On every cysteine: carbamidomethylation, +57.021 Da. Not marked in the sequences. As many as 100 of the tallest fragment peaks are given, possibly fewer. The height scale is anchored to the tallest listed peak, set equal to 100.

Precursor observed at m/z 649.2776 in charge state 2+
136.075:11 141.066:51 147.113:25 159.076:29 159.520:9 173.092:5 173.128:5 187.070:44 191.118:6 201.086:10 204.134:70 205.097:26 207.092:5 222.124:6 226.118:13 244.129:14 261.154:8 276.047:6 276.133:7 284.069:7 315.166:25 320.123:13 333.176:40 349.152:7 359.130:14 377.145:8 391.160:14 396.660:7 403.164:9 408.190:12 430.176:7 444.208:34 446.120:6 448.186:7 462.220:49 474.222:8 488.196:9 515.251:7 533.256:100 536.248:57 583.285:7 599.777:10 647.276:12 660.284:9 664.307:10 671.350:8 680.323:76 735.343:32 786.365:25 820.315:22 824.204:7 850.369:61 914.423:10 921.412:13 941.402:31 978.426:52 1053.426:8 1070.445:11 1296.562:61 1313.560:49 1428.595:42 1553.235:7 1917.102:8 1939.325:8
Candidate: GDFGADAQGAM[+15.9949]NK [0.98]
Modifications: oxidation on M11
Precursor error: +0.1 ppm
Intensity explained: 28%
Protein match: Myoglobin (MB, P02144)
Neutral mass: 1296.541 Da
Fragment matches: 147.113 = y1, 244.129 = y2-NH3, 261.154 = y2, 276.133 = internal FGA, 320.123 = b3, 349.152 = a4, 359.130 = b4-H2O, 377.145 = b4, 391.160 = y3-NH3, 408.190 = y3, 430.176 = b5-H2O, 448.186 = b5, 536.248 = y5, 647.276 = y6-NH3, 664.307 = y6, 671.350 = y7-CH4SO, 735.343 = y7, 850.369 = y8, 921.412 = y9, 978.426 = y10

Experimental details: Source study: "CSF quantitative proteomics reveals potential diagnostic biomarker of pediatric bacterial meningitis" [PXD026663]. The sample under study is from Homo sapiens. Recorded for this sample: material: cerebrospinal fluid. Cleavage enzyme: trypsin. MS/MS acquired on Q Exactive. Fragment peaks have been charge-reduced to 1+ wherever their charge could be determined.